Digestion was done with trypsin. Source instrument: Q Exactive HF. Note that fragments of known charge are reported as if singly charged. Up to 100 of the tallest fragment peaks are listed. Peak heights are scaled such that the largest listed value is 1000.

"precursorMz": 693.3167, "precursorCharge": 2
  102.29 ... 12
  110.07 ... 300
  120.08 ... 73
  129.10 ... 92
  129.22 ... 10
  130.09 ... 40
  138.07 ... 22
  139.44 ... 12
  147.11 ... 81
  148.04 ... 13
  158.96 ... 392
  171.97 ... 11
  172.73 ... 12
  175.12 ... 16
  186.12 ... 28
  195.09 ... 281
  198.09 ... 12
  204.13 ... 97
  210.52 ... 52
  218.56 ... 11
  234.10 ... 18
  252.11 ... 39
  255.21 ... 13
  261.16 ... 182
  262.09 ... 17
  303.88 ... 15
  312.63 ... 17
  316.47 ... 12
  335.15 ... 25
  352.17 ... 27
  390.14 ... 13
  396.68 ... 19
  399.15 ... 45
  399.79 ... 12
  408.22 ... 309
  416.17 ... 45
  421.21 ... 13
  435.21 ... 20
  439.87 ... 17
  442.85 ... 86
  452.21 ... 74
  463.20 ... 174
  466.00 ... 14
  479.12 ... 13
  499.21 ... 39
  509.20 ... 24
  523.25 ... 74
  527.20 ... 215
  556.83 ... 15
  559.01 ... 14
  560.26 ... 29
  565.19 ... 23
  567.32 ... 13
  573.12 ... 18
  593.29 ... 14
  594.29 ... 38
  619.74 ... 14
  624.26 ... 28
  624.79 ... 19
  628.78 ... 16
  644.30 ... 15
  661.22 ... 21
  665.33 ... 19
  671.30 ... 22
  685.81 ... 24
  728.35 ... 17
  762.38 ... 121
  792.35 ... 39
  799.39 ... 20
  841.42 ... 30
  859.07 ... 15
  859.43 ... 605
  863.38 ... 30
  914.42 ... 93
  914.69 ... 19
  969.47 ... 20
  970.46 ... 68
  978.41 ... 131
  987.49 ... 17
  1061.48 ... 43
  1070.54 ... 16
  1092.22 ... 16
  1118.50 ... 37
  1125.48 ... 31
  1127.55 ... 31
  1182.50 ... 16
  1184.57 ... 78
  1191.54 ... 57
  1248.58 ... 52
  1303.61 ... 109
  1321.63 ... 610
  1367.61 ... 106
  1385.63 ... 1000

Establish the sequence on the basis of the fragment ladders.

At charge 2+, a precursor m/z of 693.3167 gives a neutral mass of 1384.619 Da.

The y series is read from the C-terminus and starts from water plus a proton (19.018):
y1 147.11: +128.09 = K
y2 204.13: +57.02 = G
y3 261.16: +57.03 = G
y4 408.22: +147.06 = F
y5 523.25: +115.03 = D
y6 594.29: +71.04 = A
y7 665.33: +71.04 = A
y8 762.38: +97.05 = P
y9 859.43: +97.05 = P
y10 987.49: +128.06 = Q
y12 1191.54: +204.05 = a gap (could be C + T, or G + M(+15.99), in either order)
y13 1248.58: +57.04 = G
From the last y ion to the whole peptide (MH+): 137.05 = H

b ladder from the N-terminus, baseline proton = 1.007:
b2 195.09: +194.08 = a gap (could be G + H, in either order)
b3 252.11: +57.02 = G
b4 399.15: +147.04 = M(+15.99)
b5 527.20: +128.05 = Q
b6 624.26: +97.06 = P
b8 792.35: +168.09 = a gap (could be A + P, in either order)
b9 863.38: +71.03 = A
b10 978.41: +115.03 = D
b11 1125.48: +147.07 = F
b12 1182.50: +57.02 = G
Whole peptide (MH+, less water) minus the last b ion: 185.12 = a gap (could be G + K, in either order)

We match the spectrum to HGGM[Oxidation]QPPAADFGGK, calculated mass 1384.619 Da.

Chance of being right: 99%
Assignments: 110.07 [immonium H], 120.08 [immonium F], 129.10 [y1-H2O], 130.09 [y1-NH3], 147.11 [y1], 186.12 [y2-H2O], 195.09 [b2], 204.13 [y2], 234.10 [b3-H2O], 252.11 [b3], 261.16 [y3], 262.09 [int(GGM[Oxidation])], 335.15 [b4-CH4SO], 390.14 [int(GGM[Oxidation]Q)], 396.68 [b8(2+)], 399.15 [b4], 408.22 [y4], 421.21 [y9-H2O(2+)], 452.21 [int(PPAAD)], 463.20 [b5-CH4SO], 499.21 [a5], 509.20 [b5-H2O], 523.25 [y5], 527.20 [b5], 560.26 [b6-CH4SO], 594.29 [y6], 624.26 [b6], 624.79 [y13(2+)], 665.33 [y7], 728.35 [b8-CH4SO], 762.38 [y8], 792.35 [b8], 799.39 [b9-CH4SO], 841.42 [y9-H2O], 859.43 [y9], 863.38 [b9], 914.42 [b10-CH4SO], 969.47 [y10-H2O], 970.46 [y10-NH3], 978.41 [b10], 987.49 [y10], 1061.48 [b11-CH4SO], 1118.50 [b12-CH4SO], 1125.48 [b11], 1127.55 [y12-CH4SO], 1182.50 [b12], 1184.57 [y13-CH4SO], 1191.54 [y12], 1248.58 [y13], 1385.63 [prec]